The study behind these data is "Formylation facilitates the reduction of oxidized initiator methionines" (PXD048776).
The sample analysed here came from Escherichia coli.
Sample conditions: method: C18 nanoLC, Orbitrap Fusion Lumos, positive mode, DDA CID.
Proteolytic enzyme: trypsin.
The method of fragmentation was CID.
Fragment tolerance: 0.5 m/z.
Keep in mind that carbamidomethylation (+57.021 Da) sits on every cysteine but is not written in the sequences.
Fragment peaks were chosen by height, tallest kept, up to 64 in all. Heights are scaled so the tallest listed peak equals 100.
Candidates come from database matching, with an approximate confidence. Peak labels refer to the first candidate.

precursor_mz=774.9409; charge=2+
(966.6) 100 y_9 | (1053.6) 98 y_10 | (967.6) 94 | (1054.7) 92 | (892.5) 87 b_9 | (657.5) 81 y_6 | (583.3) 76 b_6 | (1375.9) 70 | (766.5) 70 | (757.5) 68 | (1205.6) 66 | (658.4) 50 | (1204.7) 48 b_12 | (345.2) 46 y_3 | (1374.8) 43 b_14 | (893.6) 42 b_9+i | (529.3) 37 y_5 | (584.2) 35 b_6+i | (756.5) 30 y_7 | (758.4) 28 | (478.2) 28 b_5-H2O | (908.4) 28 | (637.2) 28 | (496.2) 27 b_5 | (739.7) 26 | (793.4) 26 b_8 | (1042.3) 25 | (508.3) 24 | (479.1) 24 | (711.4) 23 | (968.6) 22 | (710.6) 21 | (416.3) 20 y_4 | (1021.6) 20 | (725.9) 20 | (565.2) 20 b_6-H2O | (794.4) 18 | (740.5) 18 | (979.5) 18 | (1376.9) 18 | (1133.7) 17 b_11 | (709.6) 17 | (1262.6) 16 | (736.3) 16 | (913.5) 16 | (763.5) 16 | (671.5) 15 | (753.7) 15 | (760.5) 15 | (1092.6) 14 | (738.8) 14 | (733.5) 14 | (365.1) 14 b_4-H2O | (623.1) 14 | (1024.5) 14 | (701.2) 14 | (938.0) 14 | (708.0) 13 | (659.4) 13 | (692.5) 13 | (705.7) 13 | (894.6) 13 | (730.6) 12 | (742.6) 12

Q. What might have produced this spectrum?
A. [Gln->pyro-Glu]-QPSSLSPLVQLAGIR, confident, 99%